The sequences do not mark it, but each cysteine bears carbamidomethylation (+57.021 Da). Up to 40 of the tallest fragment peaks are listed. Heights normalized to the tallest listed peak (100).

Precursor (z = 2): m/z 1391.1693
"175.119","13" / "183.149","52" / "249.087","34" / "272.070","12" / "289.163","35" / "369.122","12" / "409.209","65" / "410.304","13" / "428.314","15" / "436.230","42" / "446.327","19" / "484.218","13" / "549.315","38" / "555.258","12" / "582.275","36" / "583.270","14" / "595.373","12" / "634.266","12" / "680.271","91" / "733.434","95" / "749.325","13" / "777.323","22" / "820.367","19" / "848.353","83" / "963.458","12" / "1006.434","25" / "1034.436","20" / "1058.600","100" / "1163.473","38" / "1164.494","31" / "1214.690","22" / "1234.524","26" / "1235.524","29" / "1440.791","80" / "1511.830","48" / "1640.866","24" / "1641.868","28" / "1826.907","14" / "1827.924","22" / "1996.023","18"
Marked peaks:
y1 175.119
y3 289.163
y4 436.230
internal PAWE 484.218
y5 549.315
internal PAWEA 555.258
y7 733.434
y10 1058.600
y12 1214.690
y14 1440.791
y15 1511.830
y16 1640.866
y16+i 1641.868
Candidate sequences:
  [Acetyl]-QCPIMDPAWEAPEGVPIDAIIFGGR, probability 0.90
Modifications: acetylation on the N-terminus
Calculated mass: 2780.3302 Da
Mass error: -2.2 ppm
Matched intensity: 42%
From protein: Phosphoenolpyruvate carboxykinase [GTP], mitochondrial (PCK2, Q16822)
Position in protein: 430-454
Species: Homo sapiens
Order not fixed by the main ion series: Q1-W9, P12-E13, G14-V15, P16-D18, A19-I20

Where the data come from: The sample originates from Homo sapiens. Sample details: material: colon tissue; method: LC-MS/MS, Q Exactive HF. Peptides were generated by digestion with trypsin. MS/MS fragmentation: HCD.